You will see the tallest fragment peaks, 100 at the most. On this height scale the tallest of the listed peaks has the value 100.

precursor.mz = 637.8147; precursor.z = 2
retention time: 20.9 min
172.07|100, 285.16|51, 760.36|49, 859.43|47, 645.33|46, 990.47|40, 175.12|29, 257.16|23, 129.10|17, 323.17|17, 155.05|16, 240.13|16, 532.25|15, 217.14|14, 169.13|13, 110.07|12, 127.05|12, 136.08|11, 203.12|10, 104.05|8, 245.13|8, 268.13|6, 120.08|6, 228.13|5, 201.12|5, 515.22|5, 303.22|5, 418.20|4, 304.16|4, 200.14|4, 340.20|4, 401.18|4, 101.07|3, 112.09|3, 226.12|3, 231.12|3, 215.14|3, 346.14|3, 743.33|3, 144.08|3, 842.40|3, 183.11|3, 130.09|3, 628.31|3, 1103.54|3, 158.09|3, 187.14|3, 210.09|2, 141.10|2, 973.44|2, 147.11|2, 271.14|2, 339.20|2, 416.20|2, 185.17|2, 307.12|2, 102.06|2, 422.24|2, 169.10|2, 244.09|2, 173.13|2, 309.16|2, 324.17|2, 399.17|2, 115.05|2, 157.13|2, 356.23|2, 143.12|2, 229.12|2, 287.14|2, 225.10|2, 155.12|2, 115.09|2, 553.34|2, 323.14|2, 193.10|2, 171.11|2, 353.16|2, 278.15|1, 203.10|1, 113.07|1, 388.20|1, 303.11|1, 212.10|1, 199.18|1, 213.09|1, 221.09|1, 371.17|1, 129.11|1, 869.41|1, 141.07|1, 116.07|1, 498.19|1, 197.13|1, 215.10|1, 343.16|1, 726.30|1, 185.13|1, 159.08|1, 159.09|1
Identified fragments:
175.12	y1 +R
304.16	y2 +E
418.20	y3 +N
532.25	y4 +N
645.33	y5 +L
323.17	y5++
760.36	y6 +D
859.43	y7 +V
990.47	y8 +M
172.07	b2 +GN
285.16	b3 +I
416.20	b4 +M
158.09	y1-NH3
287.14	y2-NH3
401.18	y3-NH3
515.22	y4-NH3
628.31	y5-NH3
743.33	y6-NH3
842.40	y7-NH3
973.44	y8-NH3
155.05	b2-NH3
268.13	b3-NH3
399.17	b4-NH3
144.08	a2
257.16	a3
388.20	a4
200.14	NI-CO internal
201.12	DL-CO internal
203.12	MV-CO internal
215.10	VD internal
217.14	IM-CO internal
228.13	NI internal
229.12	DL internal
231.12	MV internal
244.09	NE internal
245.13	IM internal
343.16	DLN internal
346.14	MVD internal
102.06	imm. E
104.05	imm. M
112.09	imm. R-NH3
Ranking:
* GNIMVDLNNER [almost certain, 99%]
PTMs: none
Formula: C51H87N17O19S
Bond coverage: 9 of 10
Protein match: Putative Outer membrane protein, OmpA/MotB family (NITMOv2_0198, A0A0K2G6R5)
Protein's organism: Nitrospira moscoviensis
Precursor neutral mass: 1273.615 Da
Residues the ladder does not order: G1-N2

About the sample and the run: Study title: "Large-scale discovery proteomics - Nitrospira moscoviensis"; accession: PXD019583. The sample originates from Nitrospira moscoviensis. Experimental condition: strain: M-1; genome: NZ_CP011801.1; material: cells; medium: NOB mineral salts medium with nitrite; setting: membrane bioreactor, steady state; extract: membrane protein fraction (DDM solubilised). Digestion of the proteins employed trypsin. MS instrument: Q Exactive.